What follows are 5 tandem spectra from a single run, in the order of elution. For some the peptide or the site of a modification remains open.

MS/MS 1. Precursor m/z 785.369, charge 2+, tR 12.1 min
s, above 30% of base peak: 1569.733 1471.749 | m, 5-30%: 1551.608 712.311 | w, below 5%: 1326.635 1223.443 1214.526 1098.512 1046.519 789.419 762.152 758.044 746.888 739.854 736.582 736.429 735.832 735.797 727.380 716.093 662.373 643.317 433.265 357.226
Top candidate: VTRS(+79.97)QEELREDK, 85%
Modifications: phosphorylation on S4
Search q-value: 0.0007
Peak annotations:
precursor 1569.733
b11 2+ 712.311
b3 357.226
y6 789.419
y11 2+ 735.832
y8 1046.519

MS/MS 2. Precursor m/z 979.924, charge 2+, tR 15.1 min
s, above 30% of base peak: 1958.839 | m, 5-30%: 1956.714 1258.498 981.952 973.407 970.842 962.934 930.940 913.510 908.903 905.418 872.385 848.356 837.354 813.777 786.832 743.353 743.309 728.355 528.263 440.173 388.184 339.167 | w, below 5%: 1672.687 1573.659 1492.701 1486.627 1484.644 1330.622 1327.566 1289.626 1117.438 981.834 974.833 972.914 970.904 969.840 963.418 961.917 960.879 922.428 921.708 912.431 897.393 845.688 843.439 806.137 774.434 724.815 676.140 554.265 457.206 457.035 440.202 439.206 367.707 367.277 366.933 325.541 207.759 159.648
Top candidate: TNATSPGVNSSTS(+79.97)PQSTDK, 35%; TNATSPGVNSSTSPQS(+79.97)TDK, 20%; TNATSPGVNSSTSPQST(+79.97)DK, 15%; TNATSPGVNSST(+79.97)SPQSTDK, 5%
Peak annotations for the first candidate:
precursor 1958.839
b4 388.184
precursor-H3PO4 2+ 930.940
y17 2+ 872.385
b8 728.355
b5-H2O 457.206
b6-H2O 554.265
y16 1672.687
y10 1117.438
y14 1484.644
precursor-H2O 2+ 970.904

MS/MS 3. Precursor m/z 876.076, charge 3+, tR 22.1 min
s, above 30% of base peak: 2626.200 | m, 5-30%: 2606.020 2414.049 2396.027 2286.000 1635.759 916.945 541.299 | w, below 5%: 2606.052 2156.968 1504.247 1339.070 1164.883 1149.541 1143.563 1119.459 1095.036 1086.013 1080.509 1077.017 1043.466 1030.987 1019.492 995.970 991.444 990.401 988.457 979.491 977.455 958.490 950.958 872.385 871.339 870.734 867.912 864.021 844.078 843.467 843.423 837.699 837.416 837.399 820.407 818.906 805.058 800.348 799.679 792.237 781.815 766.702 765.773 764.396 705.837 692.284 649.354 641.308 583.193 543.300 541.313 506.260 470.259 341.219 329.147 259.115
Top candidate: VLQEASS(+79.97)PVPQETNSNTDNKPYK, 98%
Modifications: phosphorylation on S7
Peak annotations:
precursor 2626.200
y21 2414.049
y20 2286.000
y14 1635.759
b5 541.299
y21-H2O 2396.027
b4 470.259
precursor-H3PO4 3+ 843.423
b9 991.444
y19 2156.968
y18 2+ 1043.466
y12 2+ 705.837
y17-H3PO4 2+ 950.958
y5 649.354
y11 2+ 641.308
y15 2+ 867.912
b3 341.219
int. QEA 329.147
y6 764.396
y8 979.491

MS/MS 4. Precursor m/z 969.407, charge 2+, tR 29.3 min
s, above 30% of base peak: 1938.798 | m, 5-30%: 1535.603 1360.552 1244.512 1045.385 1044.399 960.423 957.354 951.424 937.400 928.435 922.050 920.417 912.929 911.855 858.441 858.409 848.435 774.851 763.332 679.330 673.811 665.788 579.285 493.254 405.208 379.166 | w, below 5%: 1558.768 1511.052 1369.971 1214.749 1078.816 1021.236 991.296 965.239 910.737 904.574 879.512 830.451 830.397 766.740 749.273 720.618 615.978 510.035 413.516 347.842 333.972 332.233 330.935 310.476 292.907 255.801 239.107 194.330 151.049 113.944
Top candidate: YIQSSDSISS(+79.97)DEEELR, 70%; YIQSSDSIS(+79.97)SDEEELR, 20%
Peak annotations for the first candidate:
y10 1244.512
y8 1044.399
y7 957.354
b7-H2O 763.332
precursor-H3PO4 2+ 920.417
precursor-H2O 2+ 960.423
b5 579.285
b3 405.208

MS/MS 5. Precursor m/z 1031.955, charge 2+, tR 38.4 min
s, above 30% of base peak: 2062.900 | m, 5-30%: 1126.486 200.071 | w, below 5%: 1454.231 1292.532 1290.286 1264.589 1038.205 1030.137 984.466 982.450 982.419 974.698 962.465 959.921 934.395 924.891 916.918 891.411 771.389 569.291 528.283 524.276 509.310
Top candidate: VPQALNFS(+79.97)PEESDSTFSK, 90%
Modifications: phosphorylation on S8
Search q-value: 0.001
Peak annotations:
precursor 2062.900
y10 1126.486
y17 2+ 982.419
y16-H2O 2+ 924.891
b5 509.310
y5 569.291
b11 1292.532

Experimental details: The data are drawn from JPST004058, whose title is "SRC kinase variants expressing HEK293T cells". Source species: Homo sapiens. Recorded for this sample: strain: HEK293T; material: cell lysate; extract: TiO2 phosphopeptide enrichment; genotype: GFP only (control). Proteolytic enzyme: trypsin.